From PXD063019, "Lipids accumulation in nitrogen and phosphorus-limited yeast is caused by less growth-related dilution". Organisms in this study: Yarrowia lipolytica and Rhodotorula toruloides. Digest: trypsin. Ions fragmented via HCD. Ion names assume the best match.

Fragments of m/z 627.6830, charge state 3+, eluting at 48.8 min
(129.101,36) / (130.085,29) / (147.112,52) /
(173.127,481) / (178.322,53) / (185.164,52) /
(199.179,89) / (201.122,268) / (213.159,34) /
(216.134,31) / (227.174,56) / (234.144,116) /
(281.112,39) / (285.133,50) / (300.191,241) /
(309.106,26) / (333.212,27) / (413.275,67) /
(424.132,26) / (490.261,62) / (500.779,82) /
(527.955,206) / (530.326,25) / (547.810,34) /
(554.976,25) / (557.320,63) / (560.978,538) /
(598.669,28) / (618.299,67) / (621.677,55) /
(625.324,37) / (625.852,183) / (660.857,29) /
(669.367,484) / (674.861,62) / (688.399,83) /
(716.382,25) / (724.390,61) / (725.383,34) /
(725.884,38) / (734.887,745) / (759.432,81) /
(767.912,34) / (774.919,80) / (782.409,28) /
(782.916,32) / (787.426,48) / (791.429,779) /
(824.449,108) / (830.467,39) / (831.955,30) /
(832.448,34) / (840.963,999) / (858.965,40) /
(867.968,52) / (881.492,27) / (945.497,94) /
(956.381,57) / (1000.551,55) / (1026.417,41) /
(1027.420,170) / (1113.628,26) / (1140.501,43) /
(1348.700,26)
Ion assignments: y1 = 147.112; y2 = 234.144; y3 = 333.212; y8 = 787.426; y10 = 1000.551; y10^2+ = 500.779; y11 = 1113.628; y11^2+ = 557.320; y12^2+ = 625.852; y13^2+ = 669.367; y14^2+ = 734.887; y15^2+ = 791.429; y15^3+ = 527.955; y16^2+ = 840.963; y16^3+ = 560.978; y17^3+ = 598.669; b2 = 201.122; b3 = 300.191; b4 = 413.275; b8 = 881.492; b10^2+ = 547.810; b14^2+ = 725.383; b15^2+ = 774.919; b16^2+ = 824.449; b17^2+ = 867.968; y1-H2O = 129.101; y1-NH3 = 130.085; y2-H2O = 216.134; y13-NH3^2+ = 660.857; y14-H2O^2+ = 725.884; y15-NH3^2+ = 782.916; y16-H2O^2+ = 831.955; y16-NH3^2+ = 832.448; b14-H2O^2+ = 716.382; b17-H2O^2+ = 858.965; a2 = 173.127; prec-H2O^3+ = 621.677; int IV-CO = 185.164; int IV = 213.159
ID: SIVLMSHLGRPNGSVVSK (confidence 0.99)
PTMs: none; Formula: C81H141N25O24S; Theoretical neutral mass: 1880.0302 Da; Precursor mass error: -1.6 ppm; Explained intensity: 82%; Bonds covered: 13 of 17; Protein: Phosphoglycerate kinase (FGENESH: predicted gene_8.31, A0A061BI85); Protein positions: 60-77; Taxon: Rhodotorula toruloides